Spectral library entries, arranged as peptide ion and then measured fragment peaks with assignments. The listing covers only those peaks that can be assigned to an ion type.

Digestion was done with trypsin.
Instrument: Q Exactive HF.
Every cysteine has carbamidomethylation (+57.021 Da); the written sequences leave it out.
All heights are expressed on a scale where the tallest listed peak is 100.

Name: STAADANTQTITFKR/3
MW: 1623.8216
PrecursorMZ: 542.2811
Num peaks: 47
120.081 45 immonium F
143.081 59 int(AA)
145.097 10 int(TA-28)
159.076 7 int(AD-28)
161.092 57 a2
171.076 66 b2-18
173.092 8 int(TA)
175.119 40 y1
187.071 11 int(AD)
189.087 50 b2
216.097 7 int(NT)
230.113 7 int(TQ)
242.113 53 b3-18
249.123 50 int(TF)
258.108 39 int(AAD)
260.124 16 b3
303.213 10 y2
329.145 7 int(AADA)
331.161 7 b4
450.281 18 y3
488.781 9 y8-18^2
497.787 16 y8^2
536.277 7 precursor-18^3
546.296 9 y9-17^2
551.329 56 y4
554.808 29 y9^2
581.320 10 y10-18^2
581.817 13 y10-17^2
590.326 51 y10^2
638.835 14 y11-18^2
639.328 19 y11-17^2
647.839 70 y11^2
664.412 35 y5
674.352 13 y12-18^2
674.849 14 y12-17^2
683.358 85 y12^2
709.871 17 y13-18^2
710.367 25 y13-17^2
718.876 100 y13^2
765.460 79 y6
876.493 9 y7-17
893.517 48 y7
994.565 45 y8
1091.587 8 y9-17
1108.608 27 y9
1179.646 6 y10
1294.671 7 y11
P(correct): 99%